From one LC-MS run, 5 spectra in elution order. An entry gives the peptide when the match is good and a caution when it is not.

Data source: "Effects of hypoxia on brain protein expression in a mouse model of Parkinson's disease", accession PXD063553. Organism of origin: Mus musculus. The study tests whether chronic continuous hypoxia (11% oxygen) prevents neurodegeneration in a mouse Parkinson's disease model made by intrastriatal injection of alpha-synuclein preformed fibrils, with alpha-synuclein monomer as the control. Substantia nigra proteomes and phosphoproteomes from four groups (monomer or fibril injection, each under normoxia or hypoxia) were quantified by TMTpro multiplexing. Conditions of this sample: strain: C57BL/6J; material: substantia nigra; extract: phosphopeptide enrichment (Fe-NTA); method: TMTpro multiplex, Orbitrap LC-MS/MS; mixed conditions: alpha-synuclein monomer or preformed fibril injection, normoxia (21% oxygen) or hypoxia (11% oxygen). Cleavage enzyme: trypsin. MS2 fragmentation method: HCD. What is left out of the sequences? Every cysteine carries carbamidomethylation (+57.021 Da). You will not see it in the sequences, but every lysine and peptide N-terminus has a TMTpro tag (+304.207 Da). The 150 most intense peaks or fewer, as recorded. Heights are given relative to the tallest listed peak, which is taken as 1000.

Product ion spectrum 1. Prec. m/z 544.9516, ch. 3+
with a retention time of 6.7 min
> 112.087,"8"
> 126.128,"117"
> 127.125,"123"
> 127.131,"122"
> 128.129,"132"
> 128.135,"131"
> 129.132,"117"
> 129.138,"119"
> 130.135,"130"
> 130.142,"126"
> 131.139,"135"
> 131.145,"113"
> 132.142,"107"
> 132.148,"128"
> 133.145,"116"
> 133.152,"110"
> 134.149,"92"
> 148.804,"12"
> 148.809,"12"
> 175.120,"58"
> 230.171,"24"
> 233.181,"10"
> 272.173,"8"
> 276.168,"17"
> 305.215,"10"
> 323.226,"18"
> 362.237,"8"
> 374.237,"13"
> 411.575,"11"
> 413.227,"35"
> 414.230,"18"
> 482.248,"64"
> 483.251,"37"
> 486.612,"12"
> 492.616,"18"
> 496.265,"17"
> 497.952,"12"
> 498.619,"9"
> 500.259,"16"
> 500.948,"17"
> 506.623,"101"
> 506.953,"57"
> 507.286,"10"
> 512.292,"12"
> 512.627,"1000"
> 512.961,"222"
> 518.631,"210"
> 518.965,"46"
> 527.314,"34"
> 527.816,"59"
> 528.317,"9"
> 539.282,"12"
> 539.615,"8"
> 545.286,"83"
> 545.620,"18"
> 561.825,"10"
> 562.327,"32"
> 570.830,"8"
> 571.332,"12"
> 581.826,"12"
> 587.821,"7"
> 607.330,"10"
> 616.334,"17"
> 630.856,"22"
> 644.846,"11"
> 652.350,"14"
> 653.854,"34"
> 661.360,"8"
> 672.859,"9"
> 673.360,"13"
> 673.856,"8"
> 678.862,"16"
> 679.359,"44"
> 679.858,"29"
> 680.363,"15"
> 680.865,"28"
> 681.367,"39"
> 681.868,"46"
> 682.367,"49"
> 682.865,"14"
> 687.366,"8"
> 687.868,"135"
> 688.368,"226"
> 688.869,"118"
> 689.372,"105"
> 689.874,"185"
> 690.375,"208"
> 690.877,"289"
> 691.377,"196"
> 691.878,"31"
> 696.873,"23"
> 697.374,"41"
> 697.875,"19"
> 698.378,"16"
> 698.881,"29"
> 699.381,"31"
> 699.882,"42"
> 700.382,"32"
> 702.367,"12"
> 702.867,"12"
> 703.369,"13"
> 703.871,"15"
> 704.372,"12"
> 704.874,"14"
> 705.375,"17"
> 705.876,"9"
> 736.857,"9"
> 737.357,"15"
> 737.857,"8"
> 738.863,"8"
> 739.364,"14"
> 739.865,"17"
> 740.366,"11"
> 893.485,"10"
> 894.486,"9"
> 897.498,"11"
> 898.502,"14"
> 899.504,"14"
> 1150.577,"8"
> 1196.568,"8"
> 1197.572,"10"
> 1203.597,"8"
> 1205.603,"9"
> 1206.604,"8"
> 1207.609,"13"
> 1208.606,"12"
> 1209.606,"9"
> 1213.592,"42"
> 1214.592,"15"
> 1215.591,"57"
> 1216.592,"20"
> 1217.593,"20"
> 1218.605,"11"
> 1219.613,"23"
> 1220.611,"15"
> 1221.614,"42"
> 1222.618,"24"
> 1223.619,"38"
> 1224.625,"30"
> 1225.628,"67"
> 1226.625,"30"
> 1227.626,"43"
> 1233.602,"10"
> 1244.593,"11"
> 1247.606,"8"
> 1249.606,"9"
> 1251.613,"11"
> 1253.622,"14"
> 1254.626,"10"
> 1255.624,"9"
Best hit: GSGKDS[+79.9663]HTR (likely) / GS[+79.9663]GKDSHTR (long shot)
What each peak is, taking the likeliest candidate: y1 (175.120) | y2 (276.168) | y3 (413.227) | b1 (362.237) | b5++ (527.314) | y4-H3PO4 (482.248) | b6-NH3 (1203.597) | b6-H3PO4++ (561.825) | prec-H3PO4+++ (512.292) | prec-NH3+++ (539.282) | imm. R-NH3 (112.087) | intact tag (305.215) | reporter ion (126.128) | reporter ion (127.125) | reporter ion (127.131) | reporter ion (128.129) | reporter ion (128.135) | reporter ion (129.132) | reporter ion (129.138) | reporter ion (130.135) | reporter ion (130.142) | reporter ion (131.139) | reporter ion (131.145) | reporter ion (132.142) | reporter ion (132.148) | reporter ion (133.145) | reporter ion (133.152) | reporter ion (134.149) | y3 isotope (414.230) | y4-H3PO4 isotope (483.251) | prec-NH3+++ isotope (539.615)

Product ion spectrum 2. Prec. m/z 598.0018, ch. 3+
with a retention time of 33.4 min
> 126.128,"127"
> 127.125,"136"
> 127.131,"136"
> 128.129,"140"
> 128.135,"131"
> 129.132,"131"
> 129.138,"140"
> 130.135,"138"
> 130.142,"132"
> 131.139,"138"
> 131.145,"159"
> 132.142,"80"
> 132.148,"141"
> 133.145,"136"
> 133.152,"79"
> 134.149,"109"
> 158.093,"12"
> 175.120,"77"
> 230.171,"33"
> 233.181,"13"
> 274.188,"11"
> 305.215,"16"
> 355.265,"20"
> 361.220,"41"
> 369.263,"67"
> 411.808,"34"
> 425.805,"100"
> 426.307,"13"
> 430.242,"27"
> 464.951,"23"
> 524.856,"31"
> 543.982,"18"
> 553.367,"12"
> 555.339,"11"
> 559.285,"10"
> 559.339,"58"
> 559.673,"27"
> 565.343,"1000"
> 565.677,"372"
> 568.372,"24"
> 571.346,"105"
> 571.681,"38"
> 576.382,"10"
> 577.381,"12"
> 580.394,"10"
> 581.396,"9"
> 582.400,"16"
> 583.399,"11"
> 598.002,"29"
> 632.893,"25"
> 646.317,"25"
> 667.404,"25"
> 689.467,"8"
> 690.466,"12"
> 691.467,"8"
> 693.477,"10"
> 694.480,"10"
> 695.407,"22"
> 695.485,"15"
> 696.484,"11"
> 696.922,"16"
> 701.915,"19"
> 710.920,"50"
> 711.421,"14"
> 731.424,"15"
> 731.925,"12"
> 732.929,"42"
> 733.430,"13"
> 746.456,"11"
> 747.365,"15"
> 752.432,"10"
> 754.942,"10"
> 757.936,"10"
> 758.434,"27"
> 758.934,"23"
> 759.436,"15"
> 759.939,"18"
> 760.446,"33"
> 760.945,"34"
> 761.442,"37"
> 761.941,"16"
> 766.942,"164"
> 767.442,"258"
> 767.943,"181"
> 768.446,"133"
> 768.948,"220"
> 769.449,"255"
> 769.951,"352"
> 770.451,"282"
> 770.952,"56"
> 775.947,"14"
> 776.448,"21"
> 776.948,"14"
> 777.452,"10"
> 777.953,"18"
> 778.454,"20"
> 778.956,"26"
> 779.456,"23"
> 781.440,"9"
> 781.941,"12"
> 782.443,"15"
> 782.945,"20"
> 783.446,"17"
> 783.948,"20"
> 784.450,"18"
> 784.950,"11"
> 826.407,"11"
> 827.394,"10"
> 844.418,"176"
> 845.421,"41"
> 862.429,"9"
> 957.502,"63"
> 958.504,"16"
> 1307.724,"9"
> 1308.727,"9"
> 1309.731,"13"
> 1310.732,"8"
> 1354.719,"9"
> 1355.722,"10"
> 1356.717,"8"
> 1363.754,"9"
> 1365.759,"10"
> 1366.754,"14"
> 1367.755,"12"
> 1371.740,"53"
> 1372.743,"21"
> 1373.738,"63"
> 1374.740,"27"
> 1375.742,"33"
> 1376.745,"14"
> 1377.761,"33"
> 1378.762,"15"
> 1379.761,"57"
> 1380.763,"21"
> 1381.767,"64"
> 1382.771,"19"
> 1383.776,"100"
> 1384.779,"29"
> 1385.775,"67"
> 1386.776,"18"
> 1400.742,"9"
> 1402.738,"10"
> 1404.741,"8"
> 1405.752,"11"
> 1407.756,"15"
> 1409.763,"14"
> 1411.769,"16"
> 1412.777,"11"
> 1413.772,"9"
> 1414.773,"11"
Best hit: KLPTSES[+79.9663]SVR (near certain)
What each peak is: y1 (175.120) | y2 (274.188) | y3 (361.220) | b1++ (369.263) | b2++ (425.805) | b4++ (524.856) | b5++ (568.372) | b6++ (632.893) | y1-NH3 (158.093) | y4-H3PO4 (430.242) | y5-H3PO4 (559.285) | y6-H3PO4 (646.317) | y7-H3PO4 (747.365) | y8-H3PO4 (844.418) | y9-H3PO4 (957.502) | b7-H3PO4++ (667.404) | b8-H3PO4++ (710.920) | prec-H3PO4+++ (565.343) | prec+++ (598.002) | intact tag (305.215) | reporter ion (126.128) | reporter ion (127.125) | reporter ion (127.131) | reporter ion (128.129) | reporter ion (128.135) | reporter ion (129.132) | reporter ion (129.138) | reporter ion (130.135) | reporter ion (130.142) | reporter ion (131.139) | reporter ion (131.145) | reporter ion (132.142) | reporter ion (132.148) | reporter ion (133.145) | reporter ion (133.152) | reporter ion (134.149) | b2++ isotope (426.307) | prec-H3PO4+++ isotope (565.677) | b8-H3PO4++ isotope (711.421) | y8-H3PO4 isotope (845.421) | y9-H3PO4 isotope (958.504)

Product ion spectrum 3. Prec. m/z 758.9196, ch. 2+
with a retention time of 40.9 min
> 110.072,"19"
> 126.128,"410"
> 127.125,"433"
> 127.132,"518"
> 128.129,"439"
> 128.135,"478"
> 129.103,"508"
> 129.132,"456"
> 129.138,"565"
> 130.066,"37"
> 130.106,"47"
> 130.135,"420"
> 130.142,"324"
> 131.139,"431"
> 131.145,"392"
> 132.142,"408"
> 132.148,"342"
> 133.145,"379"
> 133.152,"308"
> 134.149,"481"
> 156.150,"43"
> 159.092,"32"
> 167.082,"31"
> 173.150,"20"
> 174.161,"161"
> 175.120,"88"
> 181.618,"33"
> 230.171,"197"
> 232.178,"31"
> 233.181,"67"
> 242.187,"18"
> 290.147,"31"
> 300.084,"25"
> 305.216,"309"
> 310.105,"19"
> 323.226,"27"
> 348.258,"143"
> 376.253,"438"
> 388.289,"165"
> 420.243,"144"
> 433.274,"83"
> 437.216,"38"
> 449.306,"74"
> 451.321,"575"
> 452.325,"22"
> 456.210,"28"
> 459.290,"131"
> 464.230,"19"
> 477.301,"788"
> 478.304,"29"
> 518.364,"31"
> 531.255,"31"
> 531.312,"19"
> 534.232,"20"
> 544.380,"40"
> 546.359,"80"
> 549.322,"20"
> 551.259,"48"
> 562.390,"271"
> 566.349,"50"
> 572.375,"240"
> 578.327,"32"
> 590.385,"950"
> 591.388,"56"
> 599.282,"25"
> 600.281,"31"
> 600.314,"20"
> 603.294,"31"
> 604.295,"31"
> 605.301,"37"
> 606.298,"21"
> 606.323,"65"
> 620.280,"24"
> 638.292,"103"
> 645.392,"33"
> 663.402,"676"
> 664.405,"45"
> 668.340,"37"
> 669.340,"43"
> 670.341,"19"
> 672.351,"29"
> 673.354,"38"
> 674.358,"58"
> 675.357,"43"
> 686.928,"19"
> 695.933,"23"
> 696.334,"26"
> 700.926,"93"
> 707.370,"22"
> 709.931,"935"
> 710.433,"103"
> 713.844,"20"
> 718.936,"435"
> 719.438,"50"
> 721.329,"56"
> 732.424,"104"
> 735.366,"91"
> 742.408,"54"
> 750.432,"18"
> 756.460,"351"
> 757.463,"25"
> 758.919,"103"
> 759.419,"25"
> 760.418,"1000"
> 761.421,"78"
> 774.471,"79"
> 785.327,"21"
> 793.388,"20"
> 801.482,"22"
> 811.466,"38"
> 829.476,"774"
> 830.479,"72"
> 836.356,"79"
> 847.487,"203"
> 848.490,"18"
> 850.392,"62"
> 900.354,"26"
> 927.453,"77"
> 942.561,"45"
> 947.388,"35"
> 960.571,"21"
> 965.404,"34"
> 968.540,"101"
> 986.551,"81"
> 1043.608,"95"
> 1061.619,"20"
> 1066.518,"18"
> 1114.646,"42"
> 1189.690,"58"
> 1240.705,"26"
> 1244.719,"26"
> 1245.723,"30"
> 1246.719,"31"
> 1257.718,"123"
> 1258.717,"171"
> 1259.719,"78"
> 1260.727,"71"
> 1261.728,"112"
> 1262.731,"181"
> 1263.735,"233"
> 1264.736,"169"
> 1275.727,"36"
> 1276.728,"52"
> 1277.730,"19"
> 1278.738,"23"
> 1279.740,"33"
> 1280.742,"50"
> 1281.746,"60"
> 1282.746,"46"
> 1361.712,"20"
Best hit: ATLPS[+79.9663]PDK (near certain)
What each peak is: y1 (451.321) | y2 (566.349) | y3 (663.402) | y5 (927.453) | y5++ (464.230) | b1 (376.253) | b2 (477.301) | b3 (590.385) | b7 (1066.518) | y2-NH3 (549.322) | y3-H2O (645.392) | y4-H3PO4 (732.424) | y5-H3PO4 (829.476) | y6-H3PO4 (942.561) | y7-H3PO4 (1043.608) | b2-H2O (459.290) | b3-H2O (572.375) | b5-H3PO4 (756.460) | b7-H3PO4 (968.540) | a1 (348.258) | a2 (449.306) | a3 (562.390) | prec-H3PO4++ (709.931) | prec++ (758.919) | intact tag (305.216) | reporter ion (126.128) | reporter ion (127.125) | reporter ion (127.132) | reporter ion (128.129) | reporter ion (128.135) | reporter ion (129.132) | reporter ion (129.138) | reporter ion (130.135) | reporter ion (130.142) | reporter ion (131.139) | reporter ion (131.145) | reporter ion (132.142) | reporter ion (132.148) | reporter ion (133.145) | reporter ion (133.152) | reporter ion (134.149) | y1 isotope (452.325) | b2 isotope (478.304) | b3 isotope (591.388) | y3 isotope (664.405) | prec-H3PO4++ isotope (710.433) | b5-H3PO4 isotope (757.463) | prec++ isotope (759.419) | y5-H3PO4 isotope (830.479)

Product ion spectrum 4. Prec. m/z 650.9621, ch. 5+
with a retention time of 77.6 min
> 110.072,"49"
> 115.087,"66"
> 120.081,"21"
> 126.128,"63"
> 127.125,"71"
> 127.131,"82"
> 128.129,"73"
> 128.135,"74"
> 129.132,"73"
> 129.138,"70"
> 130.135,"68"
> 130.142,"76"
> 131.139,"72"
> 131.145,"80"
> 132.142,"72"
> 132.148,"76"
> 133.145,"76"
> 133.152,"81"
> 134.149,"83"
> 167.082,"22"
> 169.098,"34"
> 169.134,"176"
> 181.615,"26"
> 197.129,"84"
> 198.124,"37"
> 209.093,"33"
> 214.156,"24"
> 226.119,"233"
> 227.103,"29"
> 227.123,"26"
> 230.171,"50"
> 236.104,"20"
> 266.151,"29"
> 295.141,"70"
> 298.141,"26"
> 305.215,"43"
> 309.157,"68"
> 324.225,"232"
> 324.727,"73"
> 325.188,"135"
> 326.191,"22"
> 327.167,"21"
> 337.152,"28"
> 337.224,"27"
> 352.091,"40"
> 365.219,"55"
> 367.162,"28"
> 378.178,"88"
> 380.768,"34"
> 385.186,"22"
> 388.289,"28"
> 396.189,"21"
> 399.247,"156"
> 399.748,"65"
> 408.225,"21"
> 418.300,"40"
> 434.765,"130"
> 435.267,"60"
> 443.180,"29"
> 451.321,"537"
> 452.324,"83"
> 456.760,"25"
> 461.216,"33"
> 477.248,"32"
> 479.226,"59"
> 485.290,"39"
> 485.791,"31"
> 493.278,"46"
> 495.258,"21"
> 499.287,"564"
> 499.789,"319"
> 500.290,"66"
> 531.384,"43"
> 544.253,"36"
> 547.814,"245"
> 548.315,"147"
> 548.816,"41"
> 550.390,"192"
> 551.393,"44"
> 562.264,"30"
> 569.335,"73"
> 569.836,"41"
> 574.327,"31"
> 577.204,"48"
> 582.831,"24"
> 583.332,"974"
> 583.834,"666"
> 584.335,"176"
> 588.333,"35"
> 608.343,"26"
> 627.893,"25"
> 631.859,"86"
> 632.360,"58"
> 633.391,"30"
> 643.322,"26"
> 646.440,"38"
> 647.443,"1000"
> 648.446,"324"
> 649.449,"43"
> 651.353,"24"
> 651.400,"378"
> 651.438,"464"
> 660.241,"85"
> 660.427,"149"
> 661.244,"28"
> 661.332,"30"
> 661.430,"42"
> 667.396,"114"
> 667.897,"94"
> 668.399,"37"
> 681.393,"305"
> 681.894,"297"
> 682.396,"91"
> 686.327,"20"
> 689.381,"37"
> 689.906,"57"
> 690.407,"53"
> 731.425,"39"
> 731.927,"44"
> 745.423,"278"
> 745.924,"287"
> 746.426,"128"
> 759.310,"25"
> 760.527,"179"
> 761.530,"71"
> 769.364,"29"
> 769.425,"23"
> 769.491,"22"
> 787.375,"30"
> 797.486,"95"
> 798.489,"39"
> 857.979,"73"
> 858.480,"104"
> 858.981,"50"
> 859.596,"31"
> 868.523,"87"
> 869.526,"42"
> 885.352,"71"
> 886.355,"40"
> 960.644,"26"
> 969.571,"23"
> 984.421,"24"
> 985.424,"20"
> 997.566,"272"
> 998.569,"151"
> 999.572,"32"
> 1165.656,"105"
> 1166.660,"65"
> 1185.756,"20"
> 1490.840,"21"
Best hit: LLEHAEPAPVQPQPSS[+79.9663]PQTVLPVK (very likely)
What each peak is: y1 (451.321) | y2 (550.390) | y3 (647.443) | y3++ (324.225) | y4 (760.527) | y4++ (380.768) | y5 (859.596) | y6 (960.644) | y8 (1185.756) | b1 (418.300) | b2 (531.384) | b3 (660.427) | b4 (797.486) | b4++ (399.247) | b5 (868.523) | b5++ (434.765) | b6 (997.566) | b6++ (499.287) | b7++ (547.814) | b8 (1165.656) | b8++ (583.332) | b9++ (631.859) | b10++ (681.393) | b11++ (745.423) | b13++ (857.979) | y9-H3PO4++ (627.893) | b8-H2O++ (574.327) | a4 (769.491) | a6 (969.571) | PA internal (169.098) | PV-CO internal (169.134) | PV internal (197.129) | QP-CO internal (198.124) | EP-H2O internal (209.093) | QP internal (226.119) | EP internal (227.103) | PAP internal (266.151) | AEP internal (298.141) | PQT-H2O internal (309.157) | PVQ internal (325.188) | PQT internal (327.167) | PSS[+79.9663] internal (352.091) | PAPV internal (365.219) | PAPVQ internal (493.278) | PQPSS[+79.9663] internal (577.204) | imm. H (110.072) | intact tag (305.215) | reporter ion (126.128) | reporter ion (127.125) | reporter ion (127.131) | reporter ion (128.129) | reporter ion (128.135) | reporter ion (129.132) | reporter ion (129.138) | reporter ion (130.135) | reporter ion (130.142) | reporter ion (131.139) | reporter ion (131.145) | reporter ion (132.142) | reporter ion (132.148) | reporter ion (133.145) | reporter ion (133.152) | reporter ion (134.149) | QP internal isotope (227.123) | y3++ isotope (324.727) | PVQ internal isotope (326.191) | b4++ isotope (399.748) | b5++ isotope (435.267) | y1 isotope (452.324) | b6++ isotope (499.789) | b6++ 2nd isotope (500.290) | b7++ isotope (548.315) | b7++ 2nd isotope (548.816) | y2 isotope (551.393) | b8++ isotope (583.834) | b8++ 2nd isotope (584.335) | b9++ isotope (632.360) | y3 isotope (648.446) | y3 2nd isotope (649.449) | b3 isotope (661.430) | b10++ isotope (681.894) | b10++ 2nd isotope (682.396) | b11++ isotope (745.924) | b11++ 2nd isotope (746.426) | y4 isotope (761.530) | b4 isotope (798.489) | b13++ isotope (858.480) | b13++ 2nd isotope (858.981) | b5 isotope (869.526) | b6 isotope (998.569) | b6 2nd isotope (999.572) | b8 isotope (1166.660)

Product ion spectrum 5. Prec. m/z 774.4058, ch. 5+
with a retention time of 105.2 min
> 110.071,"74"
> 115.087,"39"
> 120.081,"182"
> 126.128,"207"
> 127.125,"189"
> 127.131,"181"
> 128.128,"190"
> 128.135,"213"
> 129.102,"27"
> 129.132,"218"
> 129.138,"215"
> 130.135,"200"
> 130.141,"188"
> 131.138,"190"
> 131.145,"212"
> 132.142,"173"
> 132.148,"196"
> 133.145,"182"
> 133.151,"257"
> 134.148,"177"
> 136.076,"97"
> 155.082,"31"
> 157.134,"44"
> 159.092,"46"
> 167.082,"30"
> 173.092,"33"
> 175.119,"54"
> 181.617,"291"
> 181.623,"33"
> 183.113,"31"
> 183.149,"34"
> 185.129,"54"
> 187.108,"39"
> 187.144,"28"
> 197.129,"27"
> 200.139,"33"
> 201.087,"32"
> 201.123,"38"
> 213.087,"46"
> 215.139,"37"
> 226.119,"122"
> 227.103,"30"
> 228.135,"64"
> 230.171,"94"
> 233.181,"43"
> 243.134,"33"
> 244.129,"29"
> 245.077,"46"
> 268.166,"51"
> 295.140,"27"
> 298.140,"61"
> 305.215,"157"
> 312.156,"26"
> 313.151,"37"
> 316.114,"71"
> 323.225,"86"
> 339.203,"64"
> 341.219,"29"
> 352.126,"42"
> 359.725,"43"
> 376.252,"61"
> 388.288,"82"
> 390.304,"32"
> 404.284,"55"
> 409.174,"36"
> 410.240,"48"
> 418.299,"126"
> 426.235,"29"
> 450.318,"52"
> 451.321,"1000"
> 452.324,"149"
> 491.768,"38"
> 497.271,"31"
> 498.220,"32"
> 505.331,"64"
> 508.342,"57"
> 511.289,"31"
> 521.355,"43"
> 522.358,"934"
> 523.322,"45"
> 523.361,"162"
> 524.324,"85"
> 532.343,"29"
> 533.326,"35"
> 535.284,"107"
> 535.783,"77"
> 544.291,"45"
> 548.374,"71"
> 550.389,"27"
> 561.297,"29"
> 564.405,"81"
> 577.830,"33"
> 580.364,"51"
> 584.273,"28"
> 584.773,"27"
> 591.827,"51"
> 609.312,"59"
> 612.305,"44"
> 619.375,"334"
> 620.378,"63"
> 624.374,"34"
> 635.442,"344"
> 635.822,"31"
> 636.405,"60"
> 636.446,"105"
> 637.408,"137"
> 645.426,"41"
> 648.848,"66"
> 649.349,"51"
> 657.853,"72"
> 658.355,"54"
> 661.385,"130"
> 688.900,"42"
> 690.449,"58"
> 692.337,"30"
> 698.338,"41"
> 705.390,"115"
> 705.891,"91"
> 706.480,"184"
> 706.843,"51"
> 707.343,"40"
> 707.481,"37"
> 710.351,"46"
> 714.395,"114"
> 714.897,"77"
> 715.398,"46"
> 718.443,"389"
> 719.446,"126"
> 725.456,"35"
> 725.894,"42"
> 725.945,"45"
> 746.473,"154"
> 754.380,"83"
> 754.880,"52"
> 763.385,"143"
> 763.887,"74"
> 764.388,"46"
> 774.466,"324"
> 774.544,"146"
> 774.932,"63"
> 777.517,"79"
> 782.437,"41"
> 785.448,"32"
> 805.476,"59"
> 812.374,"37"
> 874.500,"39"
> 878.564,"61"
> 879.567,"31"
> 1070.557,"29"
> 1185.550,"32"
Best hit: LSNVSS[+79.9663]SGS[+79.9663]INLLESPQLATLAEDVTAALAK (long shot) / LSNVSSS[+79.9663]GS[+79.9663]INLLESPQLATLAEDVTAALAK (long shot) / LSNVSS[+79.9663]S[+79.9663]GSINLLESPQLATLAEDVTAALAK (long shot)
What each peak is, taking the likeliest candidate: y1 (451.321) | y2 (522.358) | y3 (635.442) | y4 (706.480) | y5 (777.517) | y6 (878.564) | b1 (418.299) | b2 (505.331) | b3 (619.375) | b4 (718.443) | b5 (805.476) | b6-H3PO4 (874.500) | b9-H3PO4 (1185.550) | a1 (390.304) | a4 (690.449) | AT-H2O internal (155.082) | LA-CO internal (157.134) | AT internal (173.092) | VT-H2O internal (183.113) | LA internal (185.129) | VS internal (187.108) | TL-CO internal (187.144) | TL-H2O internal (197.129) | IN-CO internal (200.139) | AE internal (201.087) | VT internal (201.123) | TL internal (215.139) | PQ internal (226.119) | IN internal (228.135) | LE internal (243.134) | TAA internal (244.129) | ED internal (245.077) | SPQ-H2O internal (295.140) | SPQ internal (313.151) | AED internal (316.114) | PQL internal (339.203) | INL internal (341.219) | PQLA internal (410.240) | SPQL internal (426.235) | PQLAT internal (511.289) | PQLATL internal (624.374) | intact tag (305.215) | reporter ion (126.128) | reporter ion (127.125) | reporter ion (127.131) | reporter ion (128.128) | reporter ion (128.135) | reporter ion (129.132) | reporter ion (129.138) | reporter ion (130.135) | reporter ion (130.141) | reporter ion (131.138) | reporter ion (131.145) | reporter ion (132.142) | reporter ion (132.148) | reporter ion (133.145) | reporter ion (133.151) | reporter ion (134.148) | y1 isotope (452.324) | y2 isotope (523.361) | b3 isotope (620.378) | y3 isotope (636.446) | y4 isotope (707.481) | b4 isotope (719.446) | y6 isotope (879.567)